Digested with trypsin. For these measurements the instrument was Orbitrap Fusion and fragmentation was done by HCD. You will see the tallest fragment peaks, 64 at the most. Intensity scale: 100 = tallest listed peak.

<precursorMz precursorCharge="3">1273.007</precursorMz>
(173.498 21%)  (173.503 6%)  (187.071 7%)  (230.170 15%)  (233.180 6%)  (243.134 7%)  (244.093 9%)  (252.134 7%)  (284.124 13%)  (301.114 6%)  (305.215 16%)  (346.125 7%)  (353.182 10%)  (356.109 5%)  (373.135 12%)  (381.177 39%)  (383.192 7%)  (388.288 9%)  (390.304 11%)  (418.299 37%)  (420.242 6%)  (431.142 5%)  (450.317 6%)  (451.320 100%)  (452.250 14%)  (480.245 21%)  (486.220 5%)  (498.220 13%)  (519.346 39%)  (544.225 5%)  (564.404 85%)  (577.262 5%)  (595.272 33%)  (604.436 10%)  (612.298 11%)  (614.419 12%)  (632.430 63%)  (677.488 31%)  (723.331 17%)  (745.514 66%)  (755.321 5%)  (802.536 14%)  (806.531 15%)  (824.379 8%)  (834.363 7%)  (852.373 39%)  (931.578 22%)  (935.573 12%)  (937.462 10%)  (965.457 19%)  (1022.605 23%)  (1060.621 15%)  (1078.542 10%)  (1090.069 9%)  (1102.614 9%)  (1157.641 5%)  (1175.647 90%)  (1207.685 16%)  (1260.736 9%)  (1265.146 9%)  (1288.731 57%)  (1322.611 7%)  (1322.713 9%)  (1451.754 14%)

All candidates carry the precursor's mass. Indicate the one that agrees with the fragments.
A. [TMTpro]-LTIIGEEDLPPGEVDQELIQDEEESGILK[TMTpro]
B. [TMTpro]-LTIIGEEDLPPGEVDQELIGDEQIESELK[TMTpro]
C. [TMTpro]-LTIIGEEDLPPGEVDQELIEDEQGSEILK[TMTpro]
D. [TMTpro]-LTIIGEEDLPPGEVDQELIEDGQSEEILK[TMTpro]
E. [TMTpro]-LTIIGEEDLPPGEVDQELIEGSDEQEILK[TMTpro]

Selected: D, [TMTpro]-LTIIGEEDLPPGEVDQELIEDGQSEEILK[TMTpro]. b and y ions matched to peaks: 14 for A, 14 for B, 17 for C, 19 for D and 16 for E.

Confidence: 99%
Peak annotations:
187.07: int(GE)
243.13: int(EL)
244.09: int(DQ)
252.13: int(PPG)
284.12: int(PGE)
301.11: int(DGQ)
305.22: cleaved tag
346.13: int(SEE)
373.14: int(DQE)
381.18: int(PPGE)
383.19: int(PGEV)
390.30: a1
418.30: b1
431.14: int(GEED)
451.32: y1
480.25: int(PPGEV)
486.22: int(DQEL)
498.22: int(PGEVD)
519.35: b2
564.40: y2
595.27: int(PPGEVD)
604.44: a3
614.42: b3-H2O
632.43: b3
677.49: y3
745.51: b4
802.54: b5
806.53: y4
931.58: b6
935.57: y5
1022.61: y6
1060.62: b7
1157.64: b8-H2O
1175.65: b8
1207.69: y8
1260.74: a9
1265.15: y20^2
1288.73: b9
1322.71: y9
1451.75: y10